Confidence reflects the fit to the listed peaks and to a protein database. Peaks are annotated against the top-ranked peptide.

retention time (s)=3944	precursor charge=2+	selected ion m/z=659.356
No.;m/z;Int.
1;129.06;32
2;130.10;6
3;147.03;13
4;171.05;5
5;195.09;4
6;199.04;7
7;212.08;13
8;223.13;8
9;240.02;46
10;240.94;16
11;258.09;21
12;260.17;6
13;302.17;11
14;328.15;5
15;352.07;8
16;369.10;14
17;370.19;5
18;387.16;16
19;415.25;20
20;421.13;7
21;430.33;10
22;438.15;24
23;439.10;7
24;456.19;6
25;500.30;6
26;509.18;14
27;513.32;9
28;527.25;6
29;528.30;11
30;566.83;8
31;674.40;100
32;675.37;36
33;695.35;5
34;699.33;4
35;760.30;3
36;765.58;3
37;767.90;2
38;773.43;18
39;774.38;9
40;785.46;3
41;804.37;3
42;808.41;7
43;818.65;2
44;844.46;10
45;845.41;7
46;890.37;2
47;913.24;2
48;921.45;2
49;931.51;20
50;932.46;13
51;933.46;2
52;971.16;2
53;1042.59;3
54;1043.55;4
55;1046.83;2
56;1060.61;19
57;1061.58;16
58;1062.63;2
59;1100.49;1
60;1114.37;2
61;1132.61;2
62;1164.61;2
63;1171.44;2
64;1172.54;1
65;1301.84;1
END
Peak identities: y_1 (147.03), y_2 (260.17), y_4 (430.33), y_6 (674.40), y_7 (773.43), y_8 (844.46), y_9 (931.51), y_10 (1060.61), b_2 (258.09), b_3 (387.16), y_1-H2O (129.06), y_10-H2O (1042.59), y_10-NH3 (1043.55), b_2-H2O (240.02), b_3-H2O (369.10), b_4-H2O (456.19), b_5-H2O (527.25), b_5-NH3 (528.30), y_6+i (675.37), y_7+i (774.38), y_8+i (845.41), y_9+i (932.46)
First choice: EQESAVPFGLIK 0.99
PTMs: none
Molecular formula: C60H96N14O19
Calculated mass: 1316.6976 Da
Backbone bonds with an ion: 8 of 11
Protein: Leucine-rich repeat-containing protein 40 (lrrc40, Q6GPJ5)
Order not shown by the fragments: E1-Q2, P7-F8, G9-L10

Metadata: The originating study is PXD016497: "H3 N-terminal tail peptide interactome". Material from Xenopus laevis was analysed. Recorded for this sample: material: egg extract; extract: biotinylated H3.3 N-terminal tail peptide pull-down, streptavidin beads. The peptides come from proteins digested with trypsin. The instrument was Orbitrap Fusion, and the fragmentation method was HCD. Fragment m/z values are accurate only to about 0.5.